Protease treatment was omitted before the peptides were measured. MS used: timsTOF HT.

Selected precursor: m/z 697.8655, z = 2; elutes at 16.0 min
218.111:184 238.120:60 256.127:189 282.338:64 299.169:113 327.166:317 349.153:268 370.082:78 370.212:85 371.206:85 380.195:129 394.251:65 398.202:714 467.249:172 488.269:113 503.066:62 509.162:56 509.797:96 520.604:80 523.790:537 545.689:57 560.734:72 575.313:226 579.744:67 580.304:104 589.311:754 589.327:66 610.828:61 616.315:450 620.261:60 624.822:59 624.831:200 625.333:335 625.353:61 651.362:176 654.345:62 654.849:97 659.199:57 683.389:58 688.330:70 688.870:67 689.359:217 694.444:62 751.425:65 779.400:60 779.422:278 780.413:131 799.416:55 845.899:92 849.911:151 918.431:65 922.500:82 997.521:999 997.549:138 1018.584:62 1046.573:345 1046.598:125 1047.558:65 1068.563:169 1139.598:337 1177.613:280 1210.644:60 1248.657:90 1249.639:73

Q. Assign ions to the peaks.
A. 218.111 [y2]; 349.153 [y3]; 616.315 [y6]; 997.521 [y9]; 1068.563 [y10]; 1139.598 [y11]; 1210.644 [y12]; 654.345 [y13(2+)]; 256.127 [b3]; 327.166 [b4]; 398.202 [b5]; 651.362 [b7]; 779.422 [b8]; 467.249 [b10(2+)]; 1046.573 [b11]; 523.790 [b11(2+)]; 1177.613 [b12]; 589.311 [b12(2+)]; 1248.657 [b13]; 624.831 [b13(2+)]; 238.120 [b3-H2O]; 380.195 [b5-H2O]; 580.304 [b12-H2O(2+)]; 299.169 [a4]; 751.425 [a8]; 1018.584 [a11]; 688.870 [p-H2O(2+)]; 689.359 [p-NH3(2+)]; 654.849 [y13(2+) M+1]

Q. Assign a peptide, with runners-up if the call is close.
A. SPAAAPRQPGLMAQ
Estimated confidence: firm

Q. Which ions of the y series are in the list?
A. y2, y3, y6, y9, y10, y11, y12 and y13.